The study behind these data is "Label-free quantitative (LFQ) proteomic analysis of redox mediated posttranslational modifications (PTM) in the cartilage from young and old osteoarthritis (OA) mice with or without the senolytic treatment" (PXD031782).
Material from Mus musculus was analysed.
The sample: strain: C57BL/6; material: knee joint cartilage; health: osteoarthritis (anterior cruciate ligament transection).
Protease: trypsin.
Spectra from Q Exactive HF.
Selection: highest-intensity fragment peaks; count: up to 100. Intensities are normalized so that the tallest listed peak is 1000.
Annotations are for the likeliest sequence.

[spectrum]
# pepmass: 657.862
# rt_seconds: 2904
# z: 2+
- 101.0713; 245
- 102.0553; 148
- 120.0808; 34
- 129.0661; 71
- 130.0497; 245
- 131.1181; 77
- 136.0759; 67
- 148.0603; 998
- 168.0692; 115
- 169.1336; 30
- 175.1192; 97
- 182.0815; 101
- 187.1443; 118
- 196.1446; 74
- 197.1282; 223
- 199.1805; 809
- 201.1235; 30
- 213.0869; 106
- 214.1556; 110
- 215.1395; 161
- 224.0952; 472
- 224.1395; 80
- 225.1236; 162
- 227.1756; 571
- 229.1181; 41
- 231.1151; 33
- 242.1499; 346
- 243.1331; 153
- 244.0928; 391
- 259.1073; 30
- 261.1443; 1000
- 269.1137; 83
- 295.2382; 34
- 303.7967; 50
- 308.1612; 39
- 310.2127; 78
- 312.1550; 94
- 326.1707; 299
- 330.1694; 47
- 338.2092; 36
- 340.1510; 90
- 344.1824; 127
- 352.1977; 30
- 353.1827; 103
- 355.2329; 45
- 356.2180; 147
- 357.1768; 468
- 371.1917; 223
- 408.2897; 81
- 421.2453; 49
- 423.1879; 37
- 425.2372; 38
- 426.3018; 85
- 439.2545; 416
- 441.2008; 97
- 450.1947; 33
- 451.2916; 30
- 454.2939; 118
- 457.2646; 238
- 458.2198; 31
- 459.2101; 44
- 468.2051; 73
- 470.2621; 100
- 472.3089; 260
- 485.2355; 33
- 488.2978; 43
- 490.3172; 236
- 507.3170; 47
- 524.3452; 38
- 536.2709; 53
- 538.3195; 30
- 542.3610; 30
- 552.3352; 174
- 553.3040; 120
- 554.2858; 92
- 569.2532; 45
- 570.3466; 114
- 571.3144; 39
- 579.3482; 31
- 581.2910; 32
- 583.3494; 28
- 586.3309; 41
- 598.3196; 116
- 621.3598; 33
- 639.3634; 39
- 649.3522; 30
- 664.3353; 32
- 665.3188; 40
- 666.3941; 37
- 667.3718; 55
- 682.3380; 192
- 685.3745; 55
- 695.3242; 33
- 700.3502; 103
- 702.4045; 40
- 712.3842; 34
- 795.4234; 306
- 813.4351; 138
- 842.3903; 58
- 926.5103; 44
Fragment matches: y1 148.0603; y2 261.1443; b2 227.1756; b3 356.2180; b4 457.2646; b5 570.3466; b6 685.3745; b7 813.4351; b8 926.5103; y1-H2O 130.0497; y2-H2O 243.1331; y3-H2O 371.1917; b3-H2O 338.2092; b4-H2O 439.2545; b5-H2O 552.3352; b6-H2O 667.3718; b7-H2O 795.4234; a2 199.1805; parent-NH3++ 649.3522; internal-TI-CO 187.1443; internal-TI-H2O 197.1282; internal-ID-CO 201.1235; internal-QL-CO 214.1556; internal-TI 215.1395; internal-ID 229.1181; internal-QL 242.1499; internal-DQ 244.0928; internal-LET-H2O 326.1707; internal-LET 344.1824; internal-LQL 355.2329; internal-IDQ 357.1768; internal-ETID 459.2101; internal-IDQL 470.2621; internal-DQLQ 485.2355; immonium Q 101.0713; immonium E 102.0553
Candidate: LLETIDQLQLE
How sure: 0.99
Lower-ranked matches: none
Molecular formula: C58H99N13O21 | Theoretical neutral mass: 1313.7078 Da | Backbone bonds with an ion: 9 of 10 | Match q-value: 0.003 | Source protein: Alpha-actinin-3 (Actn3, O88990) | Protein's organism: Mus musculus | Specificity: one end was not made by the enzyme | Order taken from the database: none